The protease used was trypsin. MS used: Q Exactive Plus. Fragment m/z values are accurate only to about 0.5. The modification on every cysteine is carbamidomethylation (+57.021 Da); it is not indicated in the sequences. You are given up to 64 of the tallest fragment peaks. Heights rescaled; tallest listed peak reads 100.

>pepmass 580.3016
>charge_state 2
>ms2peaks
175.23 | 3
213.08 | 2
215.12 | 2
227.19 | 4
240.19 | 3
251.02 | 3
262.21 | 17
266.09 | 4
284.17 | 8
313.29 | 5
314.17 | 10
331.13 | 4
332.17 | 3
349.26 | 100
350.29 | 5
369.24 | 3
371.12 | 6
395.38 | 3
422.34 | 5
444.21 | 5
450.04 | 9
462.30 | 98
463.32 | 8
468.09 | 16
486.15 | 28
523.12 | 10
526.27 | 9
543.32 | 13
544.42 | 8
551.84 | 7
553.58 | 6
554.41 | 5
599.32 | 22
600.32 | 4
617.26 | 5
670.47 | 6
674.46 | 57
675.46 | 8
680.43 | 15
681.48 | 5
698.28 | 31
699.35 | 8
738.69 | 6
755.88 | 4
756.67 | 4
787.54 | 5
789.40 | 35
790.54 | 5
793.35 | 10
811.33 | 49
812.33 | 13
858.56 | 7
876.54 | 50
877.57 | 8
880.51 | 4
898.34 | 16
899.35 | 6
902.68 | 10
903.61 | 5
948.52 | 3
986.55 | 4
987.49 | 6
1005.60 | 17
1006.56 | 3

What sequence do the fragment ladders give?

With a charge of 2+, the precursor at m/z 580.3016 amounts to 1158.589 Da as a neutral molecule.

y ladder, read from the C-terminal end, beginning with water plus a proton (19.018):
y1 175.23: +156.21 = R
y2 262.21: +86.98 = S
y3 349.26: +87.05 = S
y4 462.30: +113.04 = L/I
y6 674.46: +212.16 = possibly D + P, or L/I + V (order not shown)
y7 789.40: +114.94 = D
y8 876.54: +87.14 = S
y9 1005.60: +129.06 = E
Delta (MH+ - last y): 154.00 = possibly G + P (order not shown)

Take a proton (1.007) as the start and read the b series from the N-terminus:
b? 284.17: +283.16 = possibly P + W (order not shown)
b? 371.12: +86.95 = S
b? 486.15: +115.03 = D
b? 599.32: +113.17 = L/I
b? 698.28: +98.96 = V
b? 811.33: +113.05 = L/I
b? 898.34: +87.01 = S
Going from the last b ion to the whole peptide (MH+ minus water): 243.25 = possibly D + K/Q, or E + N, or G + W, or R + S (order not shown)

Combined: (154.00 Da)ESDLVLSSR. These steps give only the mass of each gap. Any L could be I.

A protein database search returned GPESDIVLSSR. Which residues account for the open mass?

Gap 154.00 -> GP (154.074)
The peptide's calculated mass is 1158.588 Da.

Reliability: 0.99
Fragment annotation: 175.23 [y1], 262.21 [y2], 349.26 [y3], 462.30 [y4], 674.46 [y6], 789.40 [y7], 395.38 [y7^2], 876.54 [y8], 1005.60 [y9], 551.84 [y10^2], 284.17 [b3], 371.12 [b4], 486.15 [b5], 599.32 [b6], 698.28 [b7], 811.33 [b8], 898.34 [b9], 331.13 [y3-18], 444.21 [y4-18], 543.32 [y5-18], 858.56 [y8-18], 987.49 [y9-18], 266.09 [b3-18], 680.43 [b7-18], 793.35 [b8-18], 880.51 [b9-18], 350.29 [y3 isotope], 463.32 [y4 isotope], 600.32 [b6 isotope], 675.46 [y6 isotope], 681.48 [b7-18 isotope], 699.35 [b7 isotope], 790.54 [y7 isotope], 812.33 [b8 isotope], 877.57 [y8 isotope], 899.35 [b9 isotope], 1006.56 [y9 isotope]